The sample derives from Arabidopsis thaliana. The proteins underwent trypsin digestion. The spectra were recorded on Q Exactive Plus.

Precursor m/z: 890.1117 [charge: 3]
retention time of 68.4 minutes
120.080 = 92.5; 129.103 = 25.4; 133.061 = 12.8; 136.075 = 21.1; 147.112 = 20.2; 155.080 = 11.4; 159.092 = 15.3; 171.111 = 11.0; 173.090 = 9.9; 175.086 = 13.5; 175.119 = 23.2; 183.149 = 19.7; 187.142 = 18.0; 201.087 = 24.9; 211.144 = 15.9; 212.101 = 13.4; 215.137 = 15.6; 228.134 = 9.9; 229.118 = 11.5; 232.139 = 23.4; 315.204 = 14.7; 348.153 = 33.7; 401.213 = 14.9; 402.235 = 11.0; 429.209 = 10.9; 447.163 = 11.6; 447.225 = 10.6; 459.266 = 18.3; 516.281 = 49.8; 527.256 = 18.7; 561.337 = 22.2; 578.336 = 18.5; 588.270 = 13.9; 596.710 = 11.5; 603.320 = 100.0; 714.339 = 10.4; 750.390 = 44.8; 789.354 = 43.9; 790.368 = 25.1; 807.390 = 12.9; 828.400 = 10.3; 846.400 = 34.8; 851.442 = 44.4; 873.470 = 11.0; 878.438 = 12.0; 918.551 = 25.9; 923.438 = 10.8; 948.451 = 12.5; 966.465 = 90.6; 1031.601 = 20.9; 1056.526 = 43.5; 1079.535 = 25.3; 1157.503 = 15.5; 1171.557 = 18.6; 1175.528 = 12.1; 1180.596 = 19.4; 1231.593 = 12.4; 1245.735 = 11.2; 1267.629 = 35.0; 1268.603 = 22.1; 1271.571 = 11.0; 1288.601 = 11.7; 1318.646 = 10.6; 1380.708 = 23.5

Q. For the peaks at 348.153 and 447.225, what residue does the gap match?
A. Gap: 99.072 | Match: valine (V) | Residue mass: 99.068

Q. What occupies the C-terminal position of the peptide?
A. Arginine [R].

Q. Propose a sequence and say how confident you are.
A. EAFVGNLDQNSILSTLDTFSGGGIGR (confident, 99%)

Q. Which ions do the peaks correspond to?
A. 175.119: y1, 232.139: y2, 459.266: y5, 516.281: y6, 603.320: y7, 750.390: y8, 851.442: y9, 966.465: y10, 1079.535: y11, 1180.596: y12, 1267.629: y13, 1380.708: y14, 201.087: b2, 348.153: b3, 447.225: b4, 846.400: b8, 1175.528: b11, 1288.601: b12, 948.451: y10-18, 429.209: b4-18, 714.339: b7-17, 828.400: b8-18, 1157.503: b11-18, 1271.571: b12-17, 173.090: a2, 171.111: int GI, 187.142: int TL-28, 215.137: int TL, 228.134: int NL, 229.118: int LD, 120.080: immonium F

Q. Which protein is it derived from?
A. Preprotein translocase subunit SCY1, chloroplastic (SCY1, Q38885), residues 166 to 191; it is shared, with other genes numbering 2.

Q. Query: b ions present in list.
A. b2, b3, b4, b8, b11 and b12.

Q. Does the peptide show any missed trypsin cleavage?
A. No, none.

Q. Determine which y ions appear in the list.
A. y1, y2, y5, y6, y7, y8, y9, y10, y11, y12, y13 and y14.